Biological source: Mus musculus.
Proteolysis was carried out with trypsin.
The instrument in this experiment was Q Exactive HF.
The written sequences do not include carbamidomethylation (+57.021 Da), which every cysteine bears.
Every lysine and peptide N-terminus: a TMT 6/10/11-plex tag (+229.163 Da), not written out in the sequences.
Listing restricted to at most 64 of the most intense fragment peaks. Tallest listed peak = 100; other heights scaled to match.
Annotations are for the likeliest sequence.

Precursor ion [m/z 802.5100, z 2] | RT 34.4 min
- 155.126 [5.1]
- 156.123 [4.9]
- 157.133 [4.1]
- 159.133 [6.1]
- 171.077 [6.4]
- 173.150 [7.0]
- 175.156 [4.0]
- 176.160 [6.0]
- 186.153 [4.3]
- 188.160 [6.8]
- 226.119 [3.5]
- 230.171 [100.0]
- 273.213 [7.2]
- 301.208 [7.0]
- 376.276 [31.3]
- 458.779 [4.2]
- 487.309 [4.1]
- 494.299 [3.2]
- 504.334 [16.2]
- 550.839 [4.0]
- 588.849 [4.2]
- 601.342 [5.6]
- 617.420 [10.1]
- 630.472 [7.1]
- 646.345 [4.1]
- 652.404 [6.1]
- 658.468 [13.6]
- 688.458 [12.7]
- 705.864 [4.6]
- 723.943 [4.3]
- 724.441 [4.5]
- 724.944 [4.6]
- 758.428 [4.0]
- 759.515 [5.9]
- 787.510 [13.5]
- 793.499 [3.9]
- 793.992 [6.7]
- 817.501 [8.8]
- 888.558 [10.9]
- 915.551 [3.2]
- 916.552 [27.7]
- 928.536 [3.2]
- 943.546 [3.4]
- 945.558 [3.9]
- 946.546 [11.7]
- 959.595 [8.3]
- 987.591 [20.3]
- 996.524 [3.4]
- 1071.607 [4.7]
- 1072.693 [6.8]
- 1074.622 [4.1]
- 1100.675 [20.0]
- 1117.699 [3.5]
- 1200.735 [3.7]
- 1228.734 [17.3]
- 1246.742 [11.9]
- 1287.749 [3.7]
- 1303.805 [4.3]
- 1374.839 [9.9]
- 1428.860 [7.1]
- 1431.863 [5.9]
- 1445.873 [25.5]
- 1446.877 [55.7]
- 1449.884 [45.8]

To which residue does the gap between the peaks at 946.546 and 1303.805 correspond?
The gap amounts to 357.259; the matching residue is lysine (K) with a TMT 6/10/11-plex tag at residue mass 357.258.

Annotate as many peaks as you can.
376.276 [y1], 504.334 [y2], 617.420 [y3], 688.458 [y4], 817.501 [y5], 946.546 [y6], 1303.805 [y7], 652.404 [y7^2+], 301.208 [b1], 658.468 [b2], 787.510 [b3], 916.552 [b4], 458.779 [b4^2+], 987.591 [b5], 494.299 [b5^2+], 1100.675 [b6], 550.839 [b6^2+], 1228.734 [b7], 487.309 [y2-17], 928.536 [y6-18], 273.213 [a1], 630.472 [a2], 759.515 [a3], 888.558 [a4], 959.595 [a5], 1200.735 [a7], 793.499 [prec-18^2+], 793.992 [prec-17^2+], 230.171 [intact tag]

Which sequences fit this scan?
1. AKEEALQK 0.99

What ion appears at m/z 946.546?
For m/z 946.546, the assignment is y6: the last 6 residues (EEALQK), charge 1+.

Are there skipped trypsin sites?
The count is 1, after K2.